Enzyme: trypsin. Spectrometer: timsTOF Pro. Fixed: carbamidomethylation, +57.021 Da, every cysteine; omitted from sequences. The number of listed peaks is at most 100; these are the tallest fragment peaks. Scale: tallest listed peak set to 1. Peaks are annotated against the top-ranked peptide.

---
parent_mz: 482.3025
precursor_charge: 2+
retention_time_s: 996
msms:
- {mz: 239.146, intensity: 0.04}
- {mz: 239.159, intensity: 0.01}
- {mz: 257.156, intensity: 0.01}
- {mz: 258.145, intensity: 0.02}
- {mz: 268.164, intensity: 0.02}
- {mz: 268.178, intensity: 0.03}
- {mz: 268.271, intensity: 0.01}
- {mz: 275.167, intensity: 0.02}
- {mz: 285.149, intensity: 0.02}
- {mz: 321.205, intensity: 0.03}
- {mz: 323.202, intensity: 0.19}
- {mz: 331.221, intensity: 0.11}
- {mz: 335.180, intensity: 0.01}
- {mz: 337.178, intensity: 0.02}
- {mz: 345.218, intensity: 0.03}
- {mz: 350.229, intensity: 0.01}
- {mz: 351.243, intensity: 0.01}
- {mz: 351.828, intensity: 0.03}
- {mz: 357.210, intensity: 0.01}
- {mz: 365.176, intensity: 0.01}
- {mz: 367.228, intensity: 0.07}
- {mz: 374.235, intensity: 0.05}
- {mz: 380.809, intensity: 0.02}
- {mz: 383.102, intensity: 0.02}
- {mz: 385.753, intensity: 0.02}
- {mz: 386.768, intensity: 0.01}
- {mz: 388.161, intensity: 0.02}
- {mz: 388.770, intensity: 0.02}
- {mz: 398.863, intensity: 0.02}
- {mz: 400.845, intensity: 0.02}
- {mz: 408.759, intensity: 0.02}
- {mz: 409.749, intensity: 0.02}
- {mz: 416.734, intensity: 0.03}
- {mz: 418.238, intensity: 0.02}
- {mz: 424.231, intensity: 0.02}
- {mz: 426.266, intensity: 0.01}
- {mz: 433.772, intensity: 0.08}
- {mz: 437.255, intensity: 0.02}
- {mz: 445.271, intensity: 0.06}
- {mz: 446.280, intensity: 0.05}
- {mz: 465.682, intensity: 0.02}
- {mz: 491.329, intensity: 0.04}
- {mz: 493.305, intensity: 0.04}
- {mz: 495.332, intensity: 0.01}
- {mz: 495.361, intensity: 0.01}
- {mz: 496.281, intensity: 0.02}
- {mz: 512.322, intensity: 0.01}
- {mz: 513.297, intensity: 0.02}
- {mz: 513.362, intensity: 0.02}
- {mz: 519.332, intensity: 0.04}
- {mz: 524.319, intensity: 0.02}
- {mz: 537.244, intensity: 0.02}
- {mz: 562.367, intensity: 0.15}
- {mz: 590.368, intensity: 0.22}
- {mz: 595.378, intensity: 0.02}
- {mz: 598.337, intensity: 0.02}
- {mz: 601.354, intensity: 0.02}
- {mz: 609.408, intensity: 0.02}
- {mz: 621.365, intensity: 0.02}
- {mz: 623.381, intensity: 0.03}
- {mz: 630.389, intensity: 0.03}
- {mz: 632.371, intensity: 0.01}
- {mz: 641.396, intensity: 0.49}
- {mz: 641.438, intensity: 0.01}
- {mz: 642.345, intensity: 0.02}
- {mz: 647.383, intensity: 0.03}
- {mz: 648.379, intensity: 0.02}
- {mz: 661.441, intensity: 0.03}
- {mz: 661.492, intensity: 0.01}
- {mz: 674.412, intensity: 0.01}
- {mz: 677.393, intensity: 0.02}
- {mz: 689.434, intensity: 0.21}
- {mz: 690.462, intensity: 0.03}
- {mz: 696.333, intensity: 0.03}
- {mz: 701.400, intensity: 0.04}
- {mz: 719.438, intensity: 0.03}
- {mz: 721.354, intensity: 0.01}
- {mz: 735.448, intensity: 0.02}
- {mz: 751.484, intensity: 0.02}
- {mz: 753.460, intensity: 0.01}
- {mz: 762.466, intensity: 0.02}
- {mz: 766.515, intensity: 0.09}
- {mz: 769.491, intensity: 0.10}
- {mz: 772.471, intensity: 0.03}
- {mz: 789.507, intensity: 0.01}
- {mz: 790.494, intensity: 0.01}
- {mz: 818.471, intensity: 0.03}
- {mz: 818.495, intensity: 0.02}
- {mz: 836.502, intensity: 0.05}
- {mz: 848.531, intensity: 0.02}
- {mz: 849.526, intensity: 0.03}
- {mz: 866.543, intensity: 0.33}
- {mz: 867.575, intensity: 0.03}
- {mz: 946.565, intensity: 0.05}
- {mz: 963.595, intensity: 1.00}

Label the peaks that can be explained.
y2 +QK = 275.17 | y3 +V = 374.24 | y4 +A = 445.27 | y6 +PV = 641.40 | y6²⁺ = 321.21 | y7 +K = 769.49 | y8 +P = 866.54 | y8²⁺ = 433.77 | b3 +PPK = 323.20 | b5 +PV = 519.33 | b6 +A = 590.37 | b7 +V = 689.43 | b7²⁺ = 345.22 | y2-NH3 = 258.15 | y3-NH3 = 357.21 | y8-NH3 = 849.53 | a5 = 491.33 | a6 = 562.37 | a7 = 661.44 | p = 963.60 | int PVA = 268.16

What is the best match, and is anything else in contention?
PPKPVAVQK [0.99]

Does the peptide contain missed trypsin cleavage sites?
None.

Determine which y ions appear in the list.
y2, y3, y4, y6, y7 and y8.

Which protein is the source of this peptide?
Aminopeptidase (CCNA_02933, A0A0H3CBT6), residues 26 to 34.

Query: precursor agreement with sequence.
We calculate m/z 482.3029, so the error is -0.9 ppm.